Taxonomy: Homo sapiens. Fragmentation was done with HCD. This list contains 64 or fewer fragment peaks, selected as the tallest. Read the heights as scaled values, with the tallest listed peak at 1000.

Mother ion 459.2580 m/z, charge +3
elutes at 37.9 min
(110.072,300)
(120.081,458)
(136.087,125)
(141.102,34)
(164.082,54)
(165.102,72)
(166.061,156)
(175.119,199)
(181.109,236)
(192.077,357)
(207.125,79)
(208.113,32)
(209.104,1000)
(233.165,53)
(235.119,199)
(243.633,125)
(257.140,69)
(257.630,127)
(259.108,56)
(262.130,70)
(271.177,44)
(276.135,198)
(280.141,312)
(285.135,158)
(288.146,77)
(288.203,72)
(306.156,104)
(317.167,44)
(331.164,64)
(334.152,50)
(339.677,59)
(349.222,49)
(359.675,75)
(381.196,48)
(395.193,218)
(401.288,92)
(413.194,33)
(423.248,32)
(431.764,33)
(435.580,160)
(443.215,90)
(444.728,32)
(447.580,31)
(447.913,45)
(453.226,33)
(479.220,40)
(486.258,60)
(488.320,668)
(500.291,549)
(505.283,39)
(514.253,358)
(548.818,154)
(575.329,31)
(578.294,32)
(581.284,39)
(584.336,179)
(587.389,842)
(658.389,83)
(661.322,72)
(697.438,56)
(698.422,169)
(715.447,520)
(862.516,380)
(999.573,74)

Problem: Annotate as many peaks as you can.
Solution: y1 175.119; y2 288.203; y3 401.288; y4 488.320; y5 587.389; y6 715.447; y7 862.516; y7++ 431.764; y8 999.573; y8++ 500.291; y9++ 548.818; y10++ 584.336; y11+++ 435.580; b2 209.104; b3 280.141; b5 514.253; b5++ 257.630; b6 661.322; b6++ 331.164; b7++ 395.193; b8++ 444.728; y2-NH3 271.177; y6-H2O 697.438; y6-NH3 698.422; y6-H2O++ 349.222; y7-NH3++ 423.248; y10-H2O++ 575.329; b3-H2O 262.130; a2 181.109; a5 486.258; internal PH-CO 207.125; internal PH 235.119; internal HF-CO 257.140; internal FQ 276.135; internal HF 285.135; internal HAP 306.156; internal HFQ 413.194; internal HAPH 443.215; internal APHF 453.226; immonium H 110.072; immonium F 120.081

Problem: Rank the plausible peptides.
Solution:
1. AHAPHFQVSLLR (confident, 99%)